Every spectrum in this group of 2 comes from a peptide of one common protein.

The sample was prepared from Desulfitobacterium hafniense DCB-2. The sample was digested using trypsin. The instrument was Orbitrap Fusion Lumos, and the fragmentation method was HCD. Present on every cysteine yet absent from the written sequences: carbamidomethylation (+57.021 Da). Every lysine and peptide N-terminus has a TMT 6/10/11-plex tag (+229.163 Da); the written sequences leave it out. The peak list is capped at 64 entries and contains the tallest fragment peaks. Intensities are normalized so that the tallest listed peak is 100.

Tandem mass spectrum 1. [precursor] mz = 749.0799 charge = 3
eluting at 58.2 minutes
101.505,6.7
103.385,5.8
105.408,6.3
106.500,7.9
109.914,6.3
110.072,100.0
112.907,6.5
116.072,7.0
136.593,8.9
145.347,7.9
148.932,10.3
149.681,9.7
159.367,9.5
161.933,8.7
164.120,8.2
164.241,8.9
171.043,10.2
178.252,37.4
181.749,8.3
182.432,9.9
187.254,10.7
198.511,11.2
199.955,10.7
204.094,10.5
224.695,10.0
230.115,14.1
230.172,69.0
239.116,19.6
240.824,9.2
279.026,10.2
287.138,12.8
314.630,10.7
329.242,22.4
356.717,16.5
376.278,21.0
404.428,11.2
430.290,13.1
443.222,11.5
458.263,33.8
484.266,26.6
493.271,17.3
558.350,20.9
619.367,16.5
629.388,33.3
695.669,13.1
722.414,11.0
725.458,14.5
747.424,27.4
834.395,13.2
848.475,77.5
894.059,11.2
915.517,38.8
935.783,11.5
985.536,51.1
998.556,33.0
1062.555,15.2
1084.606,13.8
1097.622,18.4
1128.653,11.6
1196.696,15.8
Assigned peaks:
  376.278 y1
  619.367 y3
  747.424 y4
  848.475 y5
  985.536 y6
  493.271 y6++
  1084.606 y7
  329.242 b1
  430.290 b2
  558.350 b3
  629.388 b4
  915.517 b7
  1062.555 b8
  484.266 y6-H2O++
  998.556 b8-CH4SO
  1097.622 b9-CH4SO
  1196.696 b10-CH4SO
  230.115 internal TQ
  239.116 internal HT
  287.138 internal TQG
  110.072 H immonium
  230.172 intact tag
Best candidate: VTQATQGM(ox)VVHTQNEK - firm, 99%

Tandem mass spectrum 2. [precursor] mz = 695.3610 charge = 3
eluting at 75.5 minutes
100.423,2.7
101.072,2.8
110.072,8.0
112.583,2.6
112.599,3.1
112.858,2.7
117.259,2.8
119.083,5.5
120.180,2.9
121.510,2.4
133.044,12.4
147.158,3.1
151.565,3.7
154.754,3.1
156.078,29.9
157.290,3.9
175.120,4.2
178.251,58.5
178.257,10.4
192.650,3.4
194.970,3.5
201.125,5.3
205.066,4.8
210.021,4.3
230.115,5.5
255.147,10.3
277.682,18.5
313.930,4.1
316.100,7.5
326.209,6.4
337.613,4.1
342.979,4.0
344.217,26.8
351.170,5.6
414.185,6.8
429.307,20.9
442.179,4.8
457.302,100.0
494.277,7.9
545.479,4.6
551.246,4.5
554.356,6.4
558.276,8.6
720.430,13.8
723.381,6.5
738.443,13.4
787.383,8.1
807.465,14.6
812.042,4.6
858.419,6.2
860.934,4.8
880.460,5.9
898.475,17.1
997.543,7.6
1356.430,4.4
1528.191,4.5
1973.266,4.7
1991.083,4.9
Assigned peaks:
  156.078 y1
  255.147 y2
  558.276 y5
  787.383 y7
  858.419 y8
  344.217 b1
  457.302 b2
  554.356 b3
  738.443 b5
  898.475 b6
  997.543 b7
  494.277 y5-CH4SO
  723.381 y7-CH4SO
  720.430 b5-H2O
  880.460 b6-H2O
  429.307 a2
  201.125 internal VT
  205.066 internal GM(ox)
  230.115 internal TQ
  442.179 internal PPSC
  101.072 Q immonium
  110.072 H immonium
  133.044 C(cam) immonium
Best candidate: NLPPSCVTQATQGM(ox)VVH - firm, 99%

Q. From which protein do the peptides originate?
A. 4Fe-4S ferredoxin, iron-sulphur binding, conserved site (Dhaf_3777, B8FRN3).

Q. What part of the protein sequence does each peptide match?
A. NLPPSCVTQATQGMVVH (59-75), VTQATQGMVVHTQNEK (65-80).

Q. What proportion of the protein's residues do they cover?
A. Together they cover 22 out of 310 residues (7%).